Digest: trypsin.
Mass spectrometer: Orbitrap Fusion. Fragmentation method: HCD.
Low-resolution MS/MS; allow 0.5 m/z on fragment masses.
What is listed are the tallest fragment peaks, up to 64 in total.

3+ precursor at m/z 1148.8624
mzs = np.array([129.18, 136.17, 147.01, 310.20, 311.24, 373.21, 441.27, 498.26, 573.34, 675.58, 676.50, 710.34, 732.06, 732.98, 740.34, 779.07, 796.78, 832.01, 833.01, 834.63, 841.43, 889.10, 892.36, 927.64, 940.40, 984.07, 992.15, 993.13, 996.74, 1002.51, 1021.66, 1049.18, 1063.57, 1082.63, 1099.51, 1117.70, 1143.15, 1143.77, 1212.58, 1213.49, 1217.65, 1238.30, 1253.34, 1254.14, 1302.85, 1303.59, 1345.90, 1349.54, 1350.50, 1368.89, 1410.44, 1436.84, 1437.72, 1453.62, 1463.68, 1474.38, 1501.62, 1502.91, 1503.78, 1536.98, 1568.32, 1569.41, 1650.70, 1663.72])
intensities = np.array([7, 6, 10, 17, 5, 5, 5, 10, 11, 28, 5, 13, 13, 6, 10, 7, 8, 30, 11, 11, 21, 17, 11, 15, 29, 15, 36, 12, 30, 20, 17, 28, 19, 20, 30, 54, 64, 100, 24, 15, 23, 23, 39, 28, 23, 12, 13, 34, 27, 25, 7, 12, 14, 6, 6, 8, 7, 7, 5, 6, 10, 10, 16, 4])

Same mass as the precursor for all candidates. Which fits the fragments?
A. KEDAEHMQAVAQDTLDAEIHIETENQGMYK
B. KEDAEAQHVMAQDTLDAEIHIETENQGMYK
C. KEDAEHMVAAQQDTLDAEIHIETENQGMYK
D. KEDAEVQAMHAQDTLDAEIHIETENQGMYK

C

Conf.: 99%
Fragment annotation: 147.01 [y1], 310.20 [y2], 441.27 [y3], 498.26 [y4], 740.34 [y6], 1099.51 [y9], 1212.58 [y10], 1349.54 [y11], 675.58 [y11^2+], 732.06 [y12^2+], 832.01 [y14^2+], 996.74 [y17^2+], 1217.65 [y21^2+], 1253.34 [y22^2+], 1302.85 [y23^2+], 1436.84 [y25^2+], 1501.62 [y26^2+], 1536.98 [y27^2+], 1063.57 [y28^3+], 373.21 [b3], 573.34 [b5], 710.34 [b6], 841.43 [b7], 940.40 [b8], 1082.63 [b10], 1453.62 [b13], 834.63 [b15^2+], 892.36 [b16^2+], 927.64 [b17^2+], 992.15 [b18^2+], 1238.30 [b22^2+], 1410.44 [b25^2+], 1474.38 [b26^2+], 1502.91 [b27^2+], 1002.51 [b27^3+], 1568.32 [b28^2+], 129.18 [y1-H2O], 1143.15 [parent-H2O^3+], 136.17 [imm Y], 1213.49 [y10 M+1], 1350.50 [y11 M+1]